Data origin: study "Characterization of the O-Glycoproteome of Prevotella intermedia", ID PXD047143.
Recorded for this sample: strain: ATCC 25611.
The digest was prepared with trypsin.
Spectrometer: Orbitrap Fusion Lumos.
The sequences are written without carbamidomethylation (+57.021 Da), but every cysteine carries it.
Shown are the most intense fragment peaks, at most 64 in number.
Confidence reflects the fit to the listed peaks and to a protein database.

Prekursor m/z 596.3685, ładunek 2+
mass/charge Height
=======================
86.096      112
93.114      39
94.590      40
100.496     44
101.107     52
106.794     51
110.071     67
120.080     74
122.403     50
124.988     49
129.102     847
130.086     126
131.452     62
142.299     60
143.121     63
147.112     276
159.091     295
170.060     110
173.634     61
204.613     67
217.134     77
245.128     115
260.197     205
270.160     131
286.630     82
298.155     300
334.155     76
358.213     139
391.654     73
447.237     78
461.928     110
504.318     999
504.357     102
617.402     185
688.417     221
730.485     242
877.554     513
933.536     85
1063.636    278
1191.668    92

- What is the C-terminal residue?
  Lysine, i.e. K.

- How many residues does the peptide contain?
  It has 9 residues.

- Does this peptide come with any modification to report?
  The answer is no.

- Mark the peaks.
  {"147.112": "y1 +K", "260.197": "y2 +L", "504.318": "y4 +PF", "617.402": "y5 +L", "730.485": "y6 +L", "877.554": "y7 +F", "1063.636": "y8 +W", "688.417": "b5", "129.102": "y1-H2O", "130.086": "y1-NH3", "298.155": "b2-NH3", "101.107": "a1", "217.134": "int PF-CO", "245.128": "int PF", "334.155": "int WF", "358.213": "int LPF", "447.237": "int WFL", "86.096": "imm L/I", "120.080": "imm F", "159.091": "imm W"}

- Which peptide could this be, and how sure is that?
  KWFLLPFLK (99%)

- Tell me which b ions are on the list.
  b5.

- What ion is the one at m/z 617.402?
  Assignment for m/z 617.402: y5, i.e. the last 5 residues (LPFLK), charge 1+.